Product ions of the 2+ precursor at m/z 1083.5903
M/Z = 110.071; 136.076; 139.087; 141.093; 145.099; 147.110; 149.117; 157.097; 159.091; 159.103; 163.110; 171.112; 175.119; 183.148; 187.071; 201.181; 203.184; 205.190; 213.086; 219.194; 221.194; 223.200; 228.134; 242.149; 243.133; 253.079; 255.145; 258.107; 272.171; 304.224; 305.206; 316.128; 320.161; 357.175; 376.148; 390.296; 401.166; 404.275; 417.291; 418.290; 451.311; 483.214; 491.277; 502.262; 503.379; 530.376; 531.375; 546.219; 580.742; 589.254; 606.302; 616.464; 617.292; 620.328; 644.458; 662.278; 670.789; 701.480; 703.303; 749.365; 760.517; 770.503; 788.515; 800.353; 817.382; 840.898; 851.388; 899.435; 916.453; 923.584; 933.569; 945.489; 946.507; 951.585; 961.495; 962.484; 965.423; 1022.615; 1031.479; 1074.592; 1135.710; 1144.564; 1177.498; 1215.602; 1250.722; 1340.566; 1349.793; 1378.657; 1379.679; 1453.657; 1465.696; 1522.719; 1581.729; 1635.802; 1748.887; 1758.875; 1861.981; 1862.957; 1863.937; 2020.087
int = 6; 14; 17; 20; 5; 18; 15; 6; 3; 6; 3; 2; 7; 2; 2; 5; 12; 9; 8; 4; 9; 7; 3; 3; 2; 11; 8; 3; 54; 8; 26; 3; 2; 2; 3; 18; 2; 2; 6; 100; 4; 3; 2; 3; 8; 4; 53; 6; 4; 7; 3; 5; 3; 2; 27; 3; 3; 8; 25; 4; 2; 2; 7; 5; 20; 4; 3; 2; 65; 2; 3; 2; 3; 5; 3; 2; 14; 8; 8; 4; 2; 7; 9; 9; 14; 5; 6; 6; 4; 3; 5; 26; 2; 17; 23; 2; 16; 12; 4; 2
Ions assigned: 175.119 y1 +R | 272.171 y2 +P | 502.262 y4 +TE | 817.382 y6 +PW(diox) | 916.453 y7 +V | 1031.479 y8 +D | 1144.564 y9 +L | 1215.602 y10 +A | 1378.657 y11 +Y | 1465.696 y12 +S | 1522.719 y13 +G | 1635.802 y14 +L | 1748.887 y15 +L | 531.375 b2 +(itraq8)-IL | 644.458 b3 +L | 701.480 b4 +G | 788.515 b5 +S | 951.585 b6 +Y | 1022.615 b7 +A | 1135.710 b8 +L | 1250.722 b9 +D | 1349.793 b10 +V | 255.145 y2-NH3 | 703.303 y5-NH3 | 800.353 y6-NH3 | 899.435 y7-NH3 | 770.503 b5-H2O | 933.569 b6-H2O | 503.379 a2 | 616.464 a3 | 923.584 a6 | 1074.592 precursor-H2O^2+ | 171.112 internal LG | 316.128 internal PW(diox) | 546.219 internal PW(diox)TE | 136.076 Imm-Y | 159.091 Imm-W
Call: (itraq8)-ILLGSYALDVPW(diox)TEPR
Match confidence: 90%
Mods: an iTRAQ 8-plex tag on the N-terminus and dioxidation on W12
Formula: C93[13C]7H156N23[15N]O29
Precursor error: -0.7 ppm
Matched intensity: 50%
Cleavages seen: 13 of 15
Protein: Peptidase M60 domain-containing protein (C7M84_018878, A0A423SGB9)
Order taken from the database: P11-W12, T13-E14

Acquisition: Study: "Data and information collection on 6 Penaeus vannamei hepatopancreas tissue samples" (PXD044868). Organism(s): Penaeus vannamei. Experimental condition: material: hepatopancreas; treatment: white spot syndrome virus infection; time: 12 h post infection. Proteins were subjected to digestion with trypsin. Measurements were performed with Q Exactive HF as the instrument.